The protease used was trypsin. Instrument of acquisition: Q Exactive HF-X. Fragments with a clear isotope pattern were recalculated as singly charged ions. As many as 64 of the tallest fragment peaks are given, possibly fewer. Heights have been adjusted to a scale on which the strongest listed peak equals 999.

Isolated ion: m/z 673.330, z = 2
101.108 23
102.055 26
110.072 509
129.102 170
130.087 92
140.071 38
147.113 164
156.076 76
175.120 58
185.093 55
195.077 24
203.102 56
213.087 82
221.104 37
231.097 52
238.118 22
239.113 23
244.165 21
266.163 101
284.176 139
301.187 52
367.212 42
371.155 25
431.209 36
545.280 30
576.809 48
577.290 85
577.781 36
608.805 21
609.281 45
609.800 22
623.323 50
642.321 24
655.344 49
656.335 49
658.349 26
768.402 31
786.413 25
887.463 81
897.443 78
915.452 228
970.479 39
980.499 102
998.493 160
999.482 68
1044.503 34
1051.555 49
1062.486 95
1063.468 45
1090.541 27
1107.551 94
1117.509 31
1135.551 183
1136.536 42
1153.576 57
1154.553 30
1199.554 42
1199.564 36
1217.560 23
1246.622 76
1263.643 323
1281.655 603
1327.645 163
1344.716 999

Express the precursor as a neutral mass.
The expression (m/z − 1.00728) × 2 evaluates to 1344.645 Da.

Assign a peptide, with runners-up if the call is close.
ETASLRQEM[Oxidation]HK
Confidence: 98%
Could also be: none in contention

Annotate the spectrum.
y1 147.113, y2 284.176, y3 431.209, y10 2+ 608.805, b2 231.097, b6 658.349, b7 786.413, b8 915.452, b9 1062.486, b10 1199.554, y1-H2O 129.102, y1-NH3 130.087, y2-H2O 266.163, y10-NH3 1199.564, y10-CH4SO 2+ 576.809, b2-H2O 213.087, b4-H2O 371.155, b7-H2O 768.402, b8-H2O 897.443, b9-CH4SO 998.493, b10-CH4SO 1135.551, a1 102.055, a2 203.102, a8 887.463, K immonium 101.108, H immonium 110.072

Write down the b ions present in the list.
b2, b6, b7, b8, b9 and b10.

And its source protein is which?
Apolipoprotein A-I (APOA1, P15497, Bos taurus), residues 101 to 111.

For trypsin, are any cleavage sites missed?
The missed-cleavage count is 1, with no cut after R6.